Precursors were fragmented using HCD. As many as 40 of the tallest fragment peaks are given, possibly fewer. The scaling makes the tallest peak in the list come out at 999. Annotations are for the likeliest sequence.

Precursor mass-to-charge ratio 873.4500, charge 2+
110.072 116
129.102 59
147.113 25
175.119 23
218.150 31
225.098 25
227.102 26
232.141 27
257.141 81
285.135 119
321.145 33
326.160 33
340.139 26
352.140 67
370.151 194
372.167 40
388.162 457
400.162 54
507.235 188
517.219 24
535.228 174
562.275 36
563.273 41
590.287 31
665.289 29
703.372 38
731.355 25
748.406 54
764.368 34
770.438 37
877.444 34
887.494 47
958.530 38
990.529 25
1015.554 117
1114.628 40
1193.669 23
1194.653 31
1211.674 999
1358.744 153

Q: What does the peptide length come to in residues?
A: It has 16 residues.

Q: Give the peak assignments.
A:
175.119  y1
232.141  y2
590.287  y5
703.372  y6
887.494  y8
958.530  y9
1015.554  y10
1114.628  y11
1211.674  y12
1358.744  y13
748.406  y14++
388.162  b3
535.228  b4
731.355  b6
1193.669  y12-H2O
1194.653  y12-NH3
370.151  b3-H2O
517.219  b4-H2O
507.235  a4
225.098  int. SH
257.141  int. HF-CO
285.135  int. HF
372.167  int. SHF
110.072  imm H

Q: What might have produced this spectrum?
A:
  YSHFPVGAALLTQEGR (confidence 99%)

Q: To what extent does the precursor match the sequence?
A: Expected m/z 873.4521; deviation -2.4 ppm.

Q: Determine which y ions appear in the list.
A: y1, y2, y5, y6, y8, y9, y10, y11, y12, y13 and y14.

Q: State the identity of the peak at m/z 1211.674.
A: You are looking at y12 at m/z 1211.674, which corresponds to the last 12 residues (PVGAALLTQEGR), charge 1+.